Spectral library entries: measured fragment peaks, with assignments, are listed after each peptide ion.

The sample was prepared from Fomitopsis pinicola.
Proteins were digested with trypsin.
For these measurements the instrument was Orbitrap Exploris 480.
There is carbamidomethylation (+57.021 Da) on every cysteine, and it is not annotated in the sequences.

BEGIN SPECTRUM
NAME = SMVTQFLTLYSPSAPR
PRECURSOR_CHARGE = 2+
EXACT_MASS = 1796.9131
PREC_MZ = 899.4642
mz=123.902, intensity=3
mz=129.103, intensity=3
mz=136.076, intensity=2, ann=Y immonium
mz=141.722, intensity=3
mz=152.914, intensity=2
mz=168.061, intensity=3
mz=191.084, intensity=5, ann=a2
mz=201.122, intensity=3
mz=219.079, intensity=4, ann=b2
mz=220.913, intensity=3
mz=226.551, intensity=100
mz=381.816, intensity=2
mz=527.294, intensity=3, ann=y5
mz=604.231, intensity=3
mz=614.324, intensity=7, ann=y6
mz=655.091, intensity=3
mz=668.612, intensity=3
mz=777.390, intensity=8, ann=y7
mz=890.464, intensity=4, ann=y8
mz=991.511, intensity=10, ann=y9
mz=992.533, intensity=5
mz=1104.587, intensity=5, ann=y10
mz=1171.972, intensity=3
mz=1251.666, intensity=8, ann=y11
mz=1481.750, intensity=3
END SPECTRUM
Est. probability: 0.99

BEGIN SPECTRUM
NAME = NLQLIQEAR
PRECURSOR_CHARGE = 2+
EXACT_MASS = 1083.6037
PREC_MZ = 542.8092
mz=120.081, intensity=55
mz=125.725, intensity=3
mz=129.066, intensity=5
mz=129.103, intensity=9
mz=136.076, intensity=10
mz=138.807, intensity=3
mz=141.102, intensity=10
mz=147.113, intensity=5
mz=155.118, intensity=9
mz=158.093, intensity=5, ann=y1-NH3
mz=175.119, intensity=28, ann=y1
mz=183.113, intensity=25
mz=185.129, intensity=5
mz=186.123, intensity=20
mz=187.143, intensity=5
mz=191.118, intensity=9
mz=199.181, intensity=6
mz=200.139, intensity=100, ann=a2
mz=211.109, intensity=7, ann=b2-NH3
mz=214.120, intensity=6
mz=214.154, intensity=8, ann=LQ-CO internal
mz=226.541, intensity=29
mz=226.573, intensity=7
mz=228.135, intensity=22, ann=b2
mz=231.969, intensity=4
mz=242.150, intensity=18, ann=LQ internal
mz=246.155, intensity=24, ann=y2
mz=252.133, intensity=6, ann=y4^2+
mz=339.168, intensity=9, ann=b3-NH3
mz=355.232, intensity=5, ann=LQL internal
mz=356.191, intensity=26, ann=b3
mz=365.217, intensity=4, ann=y6^2+
mz=375.198, intensity=11, ann=y3
mz=403.115, intensity=3
mz=420.241, intensity=17, ann=y7-H2O^2+
mz=469.277, intensity=6, ann=b4
mz=485.248, intensity=5, ann=y4-H2O
mz=486.236, intensity=12, ann=y4-NH3
mz=503.254, intensity=38, ann=y4
mz=587.358, intensity=6
mz=616.340, intensity=56, ann=y5
mz=629.334, intensity=4
mz=686.414, intensity=4
mz=729.425, intensity=80, ann=y6
mz=839.478, intensity=7
mz=840.456, intensity=24, ann=y7-NH3
mz=851.855, intensity=4
mz=857.484, intensity=94, ann=y7
mz=863.406, intensity=6
mz=864.405, intensity=16
mz=871.497, intensity=23
mz=874.611, intensity=4
mz=935.443, intensity=9
mz=946.484, intensity=5
mz=980.556, intensity=27
END SPECTRUM
Est. probability: 0.99